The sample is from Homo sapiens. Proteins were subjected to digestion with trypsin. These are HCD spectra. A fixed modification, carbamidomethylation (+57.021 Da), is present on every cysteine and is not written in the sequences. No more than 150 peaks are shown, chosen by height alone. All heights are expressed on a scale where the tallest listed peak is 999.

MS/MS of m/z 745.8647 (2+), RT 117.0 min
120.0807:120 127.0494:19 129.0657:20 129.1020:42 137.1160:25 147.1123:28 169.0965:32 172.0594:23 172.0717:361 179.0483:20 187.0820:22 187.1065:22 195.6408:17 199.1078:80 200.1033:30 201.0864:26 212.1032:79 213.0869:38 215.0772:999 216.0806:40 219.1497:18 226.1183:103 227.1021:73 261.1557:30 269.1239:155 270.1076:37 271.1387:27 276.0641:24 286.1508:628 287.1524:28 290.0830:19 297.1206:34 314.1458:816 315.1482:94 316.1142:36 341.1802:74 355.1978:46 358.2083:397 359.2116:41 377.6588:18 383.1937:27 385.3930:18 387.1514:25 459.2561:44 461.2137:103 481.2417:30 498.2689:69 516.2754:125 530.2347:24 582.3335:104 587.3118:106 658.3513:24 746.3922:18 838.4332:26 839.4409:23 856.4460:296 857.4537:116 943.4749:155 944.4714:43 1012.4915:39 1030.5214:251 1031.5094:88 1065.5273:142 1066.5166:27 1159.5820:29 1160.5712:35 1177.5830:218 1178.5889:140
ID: [Carbamyl]-GNVFSSPTAAGTPNK (high)
Molecular formula: C63H99N19O23 | Monoisotopic mass: 1489.7161 Da | Bonds covered: 12 of 14 | Neutral mass: 1489.715 Da | Stretches of unproven order: G1-N2, P7-T8
Peaks accounted for: 147.1123 (y(1)), 261.1557 (y(2)), 358.2083 (y(3)), 459.2561 (y(4)), 516.2754 (y(5)), 587.3118 (y(6)), 658.3513 (y(7)), 856.4460 (y(9)), 943.4749 (y(10)), 1030.5214 (y(11)), 1177.5830 (y(12)), 215.0772 (b(2)), 314.1458 (b(3)), 461.2137 (b(4)), 129.1020 (y(1)-H2O), 341.1802 (y(3)-NH3), 498.2689 (y(5)-H2O), 838.4332 (y(9)-H2O), 1159.5820 (y(12)-H2O), 297.1206 (b(3)-NH3), 530.2347 (b(5)-H2O), 187.0820 (a(2)), 286.1508 (a(3)), 129.0657 (int(AG)), 199.1078 (int(PT)), 200.1033 (int(AAG)), 212.1032 (int(PN)), 120.0807 (immonium F), 216.0806 (b(2) 13C), 287.1524 (a(3) 13C), 315.1482 (b(3) 13C), 359.2116 (y(3) 13C), 839.4409 (y(9)-H2O 13C), 857.4537 (y(9) 13C), 944.4714 (y(10) 13C), 1178.5889 (y(12) 13C)